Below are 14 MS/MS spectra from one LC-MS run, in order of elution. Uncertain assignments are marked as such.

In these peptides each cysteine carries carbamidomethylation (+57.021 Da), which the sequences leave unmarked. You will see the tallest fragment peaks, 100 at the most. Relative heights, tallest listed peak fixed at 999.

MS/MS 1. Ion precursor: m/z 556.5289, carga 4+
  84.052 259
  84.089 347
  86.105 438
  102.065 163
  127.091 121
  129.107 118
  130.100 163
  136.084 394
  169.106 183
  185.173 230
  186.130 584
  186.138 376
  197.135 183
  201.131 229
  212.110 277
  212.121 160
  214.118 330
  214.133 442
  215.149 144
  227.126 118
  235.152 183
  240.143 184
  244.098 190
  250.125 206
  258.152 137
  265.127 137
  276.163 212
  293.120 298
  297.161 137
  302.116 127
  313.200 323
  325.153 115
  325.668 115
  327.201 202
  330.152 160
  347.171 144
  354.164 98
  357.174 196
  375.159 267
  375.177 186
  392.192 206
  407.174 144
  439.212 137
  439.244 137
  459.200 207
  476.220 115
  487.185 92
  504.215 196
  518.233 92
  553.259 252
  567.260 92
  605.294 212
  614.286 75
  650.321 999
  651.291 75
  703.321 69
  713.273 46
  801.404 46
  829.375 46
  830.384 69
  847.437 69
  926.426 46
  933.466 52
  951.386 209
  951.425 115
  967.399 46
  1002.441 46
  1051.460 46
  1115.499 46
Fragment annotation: 650.321 -> y5 | 214.118 -> b2 | 553.259 -> y4 | 605.294 -> b5 | 951.386 -> y8 | 439.212 -> y3 | 830.384 -> b7-NH3 | 801.404 -> y14-NH3++
Call: NVVYEIENVLVEGDPNYEK
How sure: highly likely, 90%
Calculated mass: 2222.0743 Da
Bond coverage: 6 of 18

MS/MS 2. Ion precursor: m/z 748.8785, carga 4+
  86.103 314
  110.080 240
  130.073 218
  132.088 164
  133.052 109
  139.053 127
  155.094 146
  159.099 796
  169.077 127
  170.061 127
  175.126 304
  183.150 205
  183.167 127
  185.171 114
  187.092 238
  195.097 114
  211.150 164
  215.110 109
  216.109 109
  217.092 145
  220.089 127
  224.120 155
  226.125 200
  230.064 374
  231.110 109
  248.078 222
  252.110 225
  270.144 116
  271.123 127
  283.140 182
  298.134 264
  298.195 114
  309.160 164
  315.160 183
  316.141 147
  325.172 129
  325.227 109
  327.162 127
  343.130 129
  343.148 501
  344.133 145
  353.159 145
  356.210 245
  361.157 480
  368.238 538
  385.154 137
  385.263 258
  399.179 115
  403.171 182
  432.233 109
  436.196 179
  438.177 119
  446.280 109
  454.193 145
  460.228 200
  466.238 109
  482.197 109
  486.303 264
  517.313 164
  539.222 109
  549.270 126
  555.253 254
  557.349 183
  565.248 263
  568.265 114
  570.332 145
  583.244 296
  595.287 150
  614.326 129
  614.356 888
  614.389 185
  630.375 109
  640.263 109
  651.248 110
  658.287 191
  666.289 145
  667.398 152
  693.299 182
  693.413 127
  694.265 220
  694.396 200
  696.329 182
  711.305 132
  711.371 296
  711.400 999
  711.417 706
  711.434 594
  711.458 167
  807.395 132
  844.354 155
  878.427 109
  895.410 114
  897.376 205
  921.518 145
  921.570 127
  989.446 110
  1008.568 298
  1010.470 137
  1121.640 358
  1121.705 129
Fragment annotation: 614.356 -> y6 | 711.417 -> y7 | 343.148 -> b3-H2O | 361.157 -> b3 | 1008.568 -> y10 | 486.303 -> y4 | 385.263 -> y3 | 356.210 -> y7++ | 252.110 -> internal GGH | 460.228 -> b4 | 694.396 -> y7-NH3 | 658.287 -> b6-H2O | 557.349 -> y5 | 844.354 -> b7-H2O | 353.159 -> internal TGGH | 693.413 -> y7-H2O | 270.144 -> internal ATP
Call: CSIVDTWWQTETGGHIISPLPGATPIR
How sure: highly likely, 90%
Calculated mass: 2991.4913 Da
Bond coverage: 8 of 26

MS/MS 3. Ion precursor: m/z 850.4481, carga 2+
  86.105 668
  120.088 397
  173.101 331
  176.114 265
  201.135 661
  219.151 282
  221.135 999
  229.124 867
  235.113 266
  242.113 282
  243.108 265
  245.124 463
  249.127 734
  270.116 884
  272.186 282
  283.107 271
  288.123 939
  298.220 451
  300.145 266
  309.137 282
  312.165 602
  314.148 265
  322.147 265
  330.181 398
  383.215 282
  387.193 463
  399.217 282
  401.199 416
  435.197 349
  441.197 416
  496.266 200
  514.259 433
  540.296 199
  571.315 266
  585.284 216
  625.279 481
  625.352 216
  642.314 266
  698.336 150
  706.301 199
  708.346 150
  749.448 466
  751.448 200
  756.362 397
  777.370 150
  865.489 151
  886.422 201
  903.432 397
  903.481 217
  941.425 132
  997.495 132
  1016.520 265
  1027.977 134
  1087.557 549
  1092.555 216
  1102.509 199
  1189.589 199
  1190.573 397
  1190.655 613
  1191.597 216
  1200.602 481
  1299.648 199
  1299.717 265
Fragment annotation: 1087.557 -> y9 | 514.259 -> y4 | 401.199 -> b4 | 756.362 -> y6 | 903.432 -> y7 | 642.314 -> y5 | 1016.520 -> y8 | 1299.717 -> y11 | 886.422 -> y7-NH3
Call: IDTAVLALFNQGYFK
How sure: highly likely, 90%
Calculated mass: 1698.8981 Da
Bond coverage: 7 of 14

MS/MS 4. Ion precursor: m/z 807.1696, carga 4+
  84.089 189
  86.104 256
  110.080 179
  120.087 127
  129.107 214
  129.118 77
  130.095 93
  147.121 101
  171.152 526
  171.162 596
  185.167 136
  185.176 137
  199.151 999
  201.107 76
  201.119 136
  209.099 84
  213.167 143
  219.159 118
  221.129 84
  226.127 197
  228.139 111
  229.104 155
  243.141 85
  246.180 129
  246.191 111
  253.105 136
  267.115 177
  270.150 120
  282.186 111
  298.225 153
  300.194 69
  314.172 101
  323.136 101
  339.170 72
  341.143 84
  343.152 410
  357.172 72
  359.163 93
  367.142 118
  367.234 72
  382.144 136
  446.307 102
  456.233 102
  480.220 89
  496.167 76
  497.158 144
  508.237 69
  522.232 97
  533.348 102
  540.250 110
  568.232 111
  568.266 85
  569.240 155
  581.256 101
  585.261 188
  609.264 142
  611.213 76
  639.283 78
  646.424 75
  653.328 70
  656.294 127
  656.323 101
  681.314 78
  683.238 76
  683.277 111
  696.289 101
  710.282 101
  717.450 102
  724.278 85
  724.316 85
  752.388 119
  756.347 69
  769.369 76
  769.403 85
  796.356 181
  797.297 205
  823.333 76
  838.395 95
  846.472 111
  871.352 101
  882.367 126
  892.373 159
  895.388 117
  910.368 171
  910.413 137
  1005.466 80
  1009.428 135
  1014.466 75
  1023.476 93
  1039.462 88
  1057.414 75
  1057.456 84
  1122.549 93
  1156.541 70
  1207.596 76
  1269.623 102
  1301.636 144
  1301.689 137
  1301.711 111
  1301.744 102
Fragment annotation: 171.152 -> a2 | 246.180 -> y2 | 1301.711 -> y12 | 717.450 -> y7 | 1207.596 -> b11
Call: VVVISVDEHDNIFVDDKPMNLEALSTVVK
How sure: about even, 60%
Alternatives: something else [about even, 40%]

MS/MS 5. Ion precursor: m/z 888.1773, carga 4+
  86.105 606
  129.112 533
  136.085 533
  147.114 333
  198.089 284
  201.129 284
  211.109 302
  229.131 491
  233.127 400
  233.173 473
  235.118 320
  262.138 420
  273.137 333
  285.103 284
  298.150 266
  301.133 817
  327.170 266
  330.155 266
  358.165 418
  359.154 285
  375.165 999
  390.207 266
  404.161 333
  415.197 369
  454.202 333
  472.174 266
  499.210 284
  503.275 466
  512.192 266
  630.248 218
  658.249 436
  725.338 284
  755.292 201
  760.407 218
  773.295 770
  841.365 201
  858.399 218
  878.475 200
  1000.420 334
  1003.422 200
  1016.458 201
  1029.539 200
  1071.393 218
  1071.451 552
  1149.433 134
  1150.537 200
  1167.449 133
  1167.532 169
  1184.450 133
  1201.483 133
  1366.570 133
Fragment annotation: 301.133 -> b2 | 773.295 -> b7 | 1071.451 -> b10 | 503.275 -> y5 | 658.249 -> b6 | 262.138 -> y2 | 358.165 -> internal EDL | 1000.420 -> b9 | 147.114 -> y1 | 273.137 -> a2 | 330.155 -> a3 | 390.207 -> y4 | 512.192 -> b5-NH3 | 755.292 -> b7-H2O | 878.475 -> y8 | 1167.532 -> b11-NH3
Call: YHGNGEDLNALISSDNLVPYNISGQDLFLGADK
How sure: highly likely, 90%
Calculated mass: 3548.7060 Da
Bond coverage: 10 of 32

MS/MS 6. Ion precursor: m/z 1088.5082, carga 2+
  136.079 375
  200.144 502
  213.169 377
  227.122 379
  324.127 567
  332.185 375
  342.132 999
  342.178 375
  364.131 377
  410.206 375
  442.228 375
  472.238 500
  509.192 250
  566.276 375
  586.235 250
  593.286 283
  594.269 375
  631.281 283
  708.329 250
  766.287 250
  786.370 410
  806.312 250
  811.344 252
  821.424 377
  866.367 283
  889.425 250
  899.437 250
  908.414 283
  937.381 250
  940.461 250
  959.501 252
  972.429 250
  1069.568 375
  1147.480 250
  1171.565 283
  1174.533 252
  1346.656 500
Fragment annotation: 1346.656 -> y12 | 786.370 -> y7 | 342.178 -> b3 | 1069.568 -> y10 | 1147.480 -> b10-NH3
Call: NLNPEDFYNGLLGYGFSQK
How sure: about even, 60%
Alternatives: something else [about even, 40%]

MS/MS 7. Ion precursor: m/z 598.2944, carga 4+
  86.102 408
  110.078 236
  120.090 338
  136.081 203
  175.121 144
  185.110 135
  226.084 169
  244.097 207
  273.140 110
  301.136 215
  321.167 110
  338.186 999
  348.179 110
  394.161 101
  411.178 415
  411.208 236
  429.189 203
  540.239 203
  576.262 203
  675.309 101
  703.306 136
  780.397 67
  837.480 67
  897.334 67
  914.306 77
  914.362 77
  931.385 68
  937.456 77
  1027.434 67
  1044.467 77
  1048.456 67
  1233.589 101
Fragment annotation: 338.186 -> y2 | 411.178 -> b3-H2O | 429.189 -> b3 | 540.239 -> y4 | 576.262 -> b4 | 175.121 -> y1 | 703.306 -> y5 | 273.140 -> a2 | 1233.589 -> b10 | 914.362 -> y7-NH3 | 1044.467 -> y8 | 931.385 -> y7 | 1027.434 -> y8-NH3
Call: HYQFVTTINEILNNYSDYR
How sure: almost certain, 99%
Calculated mass: 2389.1339 Da
Bond coverage: 9 of 18

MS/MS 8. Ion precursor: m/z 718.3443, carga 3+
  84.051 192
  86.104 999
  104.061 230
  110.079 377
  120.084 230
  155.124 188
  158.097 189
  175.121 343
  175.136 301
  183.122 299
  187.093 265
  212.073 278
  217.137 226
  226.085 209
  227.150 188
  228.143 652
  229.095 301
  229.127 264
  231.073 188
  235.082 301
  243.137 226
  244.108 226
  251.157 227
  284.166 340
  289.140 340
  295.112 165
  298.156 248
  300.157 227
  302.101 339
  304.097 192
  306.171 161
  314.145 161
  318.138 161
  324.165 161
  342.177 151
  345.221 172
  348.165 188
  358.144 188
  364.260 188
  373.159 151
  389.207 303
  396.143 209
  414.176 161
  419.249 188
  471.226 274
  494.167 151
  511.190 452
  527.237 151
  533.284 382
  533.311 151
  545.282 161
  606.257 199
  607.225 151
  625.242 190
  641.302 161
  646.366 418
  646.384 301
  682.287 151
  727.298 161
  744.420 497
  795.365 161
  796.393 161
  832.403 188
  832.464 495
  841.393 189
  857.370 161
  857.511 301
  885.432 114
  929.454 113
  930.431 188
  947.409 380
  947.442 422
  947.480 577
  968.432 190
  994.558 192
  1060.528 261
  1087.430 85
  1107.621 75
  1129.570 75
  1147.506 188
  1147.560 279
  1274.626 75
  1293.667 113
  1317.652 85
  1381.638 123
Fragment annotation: 947.480 -> y8 | 646.366 -> y5 | 533.284 -> y4 | 175.121 -> y1 | 1147.560 -> y10 | 471.226 -> b4 | 1060.528 -> y9 | 841.393 -> b8-H2O | 419.249 -> y3 | 930.431 -> y8-NH3 | 324.165 -> b3-H2O | 641.302 -> b6-H2O | 342.177 -> b3 | 1381.638 -> y12 | 929.454 -> y8-H2O | 1317.652 -> y12-CH4SO | 1129.570 -> y10-H2O
Call: INNESTLSM[Oxidation]SIDDAINLMR
How sure: almost certain, 99%
Calculated mass: 2152.0140 Da
Bond coverage: 10 of 18

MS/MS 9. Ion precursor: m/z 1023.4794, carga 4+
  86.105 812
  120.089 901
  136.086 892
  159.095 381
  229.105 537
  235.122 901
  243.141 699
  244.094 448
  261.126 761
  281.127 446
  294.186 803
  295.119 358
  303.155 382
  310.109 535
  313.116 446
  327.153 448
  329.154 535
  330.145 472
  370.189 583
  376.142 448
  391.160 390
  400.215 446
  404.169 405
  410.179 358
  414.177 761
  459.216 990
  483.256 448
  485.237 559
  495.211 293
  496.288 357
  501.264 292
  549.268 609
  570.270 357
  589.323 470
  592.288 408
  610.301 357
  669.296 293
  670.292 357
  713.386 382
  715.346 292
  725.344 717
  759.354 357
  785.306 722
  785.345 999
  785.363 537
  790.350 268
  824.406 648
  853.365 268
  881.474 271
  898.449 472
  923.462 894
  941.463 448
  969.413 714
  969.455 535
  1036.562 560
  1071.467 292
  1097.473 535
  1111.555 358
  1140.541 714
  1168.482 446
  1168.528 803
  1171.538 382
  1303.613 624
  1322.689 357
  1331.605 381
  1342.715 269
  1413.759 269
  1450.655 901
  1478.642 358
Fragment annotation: 785.345 -> b7 | 459.216 -> b4 | 294.186 -> y2 | 725.344 -> y7 | 824.406 -> y8 | 1303.613 -> a13 | 549.268 -> b11++ | 1036.562 -> y10 | 485.237 -> b9++ | 969.455 -> b9 | 327.153 -> b3-H2O | 941.463 -> a9 | 1331.605 -> b13 | 1322.689 -> y13 | 881.474 -> y17-H2O++
Call: RMGNPNDLAGAAYFLCDETQSGWLTGQTIVVDGGTTFK
How sure: highly likely, 90%
Calculated mass: 4089.9201 Da
Bond coverage: 10 of 37

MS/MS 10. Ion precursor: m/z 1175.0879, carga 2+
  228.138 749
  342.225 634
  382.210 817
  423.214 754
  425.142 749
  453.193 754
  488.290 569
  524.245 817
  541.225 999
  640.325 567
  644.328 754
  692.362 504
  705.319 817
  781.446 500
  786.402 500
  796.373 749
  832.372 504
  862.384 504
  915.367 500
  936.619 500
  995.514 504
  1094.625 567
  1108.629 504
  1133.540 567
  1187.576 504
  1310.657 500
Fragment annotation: 228.138 -> b3 | 488.290 -> y4 | 692.362 -> y6 | 995.514 -> y9 | 1108.629 -> y10
Call: GVAANLEEDSVGVIVFGFGNNIK
How sure: about even, 60%
Alternatives: something else [about even, 40%]

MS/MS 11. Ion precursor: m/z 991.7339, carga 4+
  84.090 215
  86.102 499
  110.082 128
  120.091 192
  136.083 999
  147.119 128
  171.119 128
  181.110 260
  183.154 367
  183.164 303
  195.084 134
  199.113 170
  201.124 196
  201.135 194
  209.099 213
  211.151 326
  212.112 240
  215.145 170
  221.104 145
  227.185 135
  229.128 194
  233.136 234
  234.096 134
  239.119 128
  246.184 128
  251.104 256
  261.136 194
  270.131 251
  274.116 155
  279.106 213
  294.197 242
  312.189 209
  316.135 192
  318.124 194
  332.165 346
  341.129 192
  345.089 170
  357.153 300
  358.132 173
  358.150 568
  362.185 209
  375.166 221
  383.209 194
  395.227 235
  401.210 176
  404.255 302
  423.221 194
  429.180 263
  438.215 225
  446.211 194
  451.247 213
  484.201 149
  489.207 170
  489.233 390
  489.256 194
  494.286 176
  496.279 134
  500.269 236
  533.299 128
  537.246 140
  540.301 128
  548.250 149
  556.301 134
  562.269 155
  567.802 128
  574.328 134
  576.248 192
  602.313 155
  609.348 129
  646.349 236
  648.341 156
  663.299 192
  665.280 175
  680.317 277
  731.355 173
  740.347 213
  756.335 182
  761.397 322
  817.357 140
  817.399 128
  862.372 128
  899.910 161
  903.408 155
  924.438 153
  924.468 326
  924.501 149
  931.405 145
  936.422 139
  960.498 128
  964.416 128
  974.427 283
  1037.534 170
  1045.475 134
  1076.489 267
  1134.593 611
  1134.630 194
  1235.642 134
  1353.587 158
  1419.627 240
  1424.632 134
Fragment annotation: 1134.593 -> y10 | 924.468 -> y8 | 761.397 -> y7 | 404.255 -> y4 | 357.153 -> b3-H2O | 429.180 -> b4-NH3 | 1419.627 -> b12 | 375.166 -> b3 | 740.347 -> b6 | 446.211 -> b4 | 576.248 -> b5-NH3 | 358.132 -> b3-NH3 | 1037.534 -> y9 | 899.910 -> b15++ | 1235.642 -> y11 | 533.299 -> y5 | 567.802 -> y10++ | 964.416 -> b8-H2O
Call: NPYAFFQNHTQAHIEPTILDLDYTPLYDLESGIK
How sure: highly likely, 90%
Calculated mass: 3962.9367 Da
Bond coverage: 12 of 33

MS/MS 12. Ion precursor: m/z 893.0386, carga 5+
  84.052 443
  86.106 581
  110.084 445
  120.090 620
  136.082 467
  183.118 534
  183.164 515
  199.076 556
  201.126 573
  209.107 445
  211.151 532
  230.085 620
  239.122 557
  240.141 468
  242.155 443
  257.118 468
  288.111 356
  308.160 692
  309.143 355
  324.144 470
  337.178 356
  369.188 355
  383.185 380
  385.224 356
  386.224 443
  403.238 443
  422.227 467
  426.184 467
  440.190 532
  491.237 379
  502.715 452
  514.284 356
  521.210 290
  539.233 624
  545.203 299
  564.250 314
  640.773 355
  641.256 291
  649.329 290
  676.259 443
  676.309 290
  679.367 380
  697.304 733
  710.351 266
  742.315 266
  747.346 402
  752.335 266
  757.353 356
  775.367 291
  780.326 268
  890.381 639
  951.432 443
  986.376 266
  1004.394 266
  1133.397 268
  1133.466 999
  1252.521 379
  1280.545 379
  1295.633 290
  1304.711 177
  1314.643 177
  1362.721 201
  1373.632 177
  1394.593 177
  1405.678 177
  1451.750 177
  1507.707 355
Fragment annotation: 1133.466 -> b10 | 697.304 -> b12++ | 890.381 -> b8 | 539.233 -> b5 | 199.076 -> b2-H2O | 502.715 -> b9++ | 403.238 -> y3 | 1280.545 -> b11 | 385.224 -> y3-H2O | 757.353 -> b7-H2O | 640.773 -> b11++ | 775.367 -> b7 | 521.210 -> b5-H2O
Call: TDNHAHVDNEFLILQVNDAVFPIGSYTHSFGLETYIQQK
How sure: about even, 60%
Alternatives: something else [about even, 40%]

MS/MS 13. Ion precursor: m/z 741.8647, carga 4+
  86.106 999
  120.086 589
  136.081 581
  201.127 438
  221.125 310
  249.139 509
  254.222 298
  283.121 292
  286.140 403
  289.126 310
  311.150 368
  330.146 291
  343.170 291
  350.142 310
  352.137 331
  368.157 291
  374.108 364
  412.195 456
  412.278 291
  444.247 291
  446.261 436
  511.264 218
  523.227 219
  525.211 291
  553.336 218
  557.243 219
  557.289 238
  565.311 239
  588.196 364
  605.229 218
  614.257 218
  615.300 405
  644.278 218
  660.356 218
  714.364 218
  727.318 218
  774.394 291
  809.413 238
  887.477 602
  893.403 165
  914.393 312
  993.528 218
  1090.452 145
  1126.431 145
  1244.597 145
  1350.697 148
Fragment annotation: 887.477 -> y8 | 446.261 -> y4 | 286.140 -> b3-H2O | 444.247 -> y8++ | 774.394 -> y7 | 660.356 -> y6 | 727.318 -> b6-H2O | 1350.697 -> y13
Call: TTTFYMICGLLEPSGGSVYLNDVDLAK
How sure: about even, 60%
Alternatives: something else [about even, 40%]

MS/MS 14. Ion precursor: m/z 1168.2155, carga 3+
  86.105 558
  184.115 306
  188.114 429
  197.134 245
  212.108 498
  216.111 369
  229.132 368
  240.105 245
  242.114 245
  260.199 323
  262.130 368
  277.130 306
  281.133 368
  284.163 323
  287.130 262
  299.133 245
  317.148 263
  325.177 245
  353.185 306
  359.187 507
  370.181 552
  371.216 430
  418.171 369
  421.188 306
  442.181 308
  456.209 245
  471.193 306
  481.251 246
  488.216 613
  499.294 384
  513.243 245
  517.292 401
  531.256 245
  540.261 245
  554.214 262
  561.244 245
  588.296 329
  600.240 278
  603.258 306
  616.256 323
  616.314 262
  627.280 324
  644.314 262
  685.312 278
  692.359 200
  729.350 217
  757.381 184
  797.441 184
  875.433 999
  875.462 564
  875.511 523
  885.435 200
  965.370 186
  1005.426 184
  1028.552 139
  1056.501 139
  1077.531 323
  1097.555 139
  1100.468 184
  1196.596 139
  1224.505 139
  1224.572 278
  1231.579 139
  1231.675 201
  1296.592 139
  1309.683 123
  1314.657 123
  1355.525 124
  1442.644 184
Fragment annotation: 875.462 -> y7 | 517.292 -> y4 | 499.294 -> y4-H2O | 588.296 -> b6 | 260.199 -> y2 | 1077.531 -> y9 | 685.312 -> b7-NH3 | 1224.572 -> y10 | 317.148 -> b3 | 299.133 -> b3-H2O | 1442.644 -> y12
Call: NTTASINSTDLLLTANAMLDSMFSDPNFEQLK
How sure: highly likely, 90%
Calculated mass: 3501.6644 Da
Bond coverage: 8 of 31

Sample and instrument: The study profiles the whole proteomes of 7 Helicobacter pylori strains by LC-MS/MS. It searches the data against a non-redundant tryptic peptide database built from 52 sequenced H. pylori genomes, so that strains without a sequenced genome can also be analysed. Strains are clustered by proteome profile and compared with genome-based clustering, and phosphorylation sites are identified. Recorded for this sample: organism: Helicobacter pylori. Proteolysis was carried out with trypsin.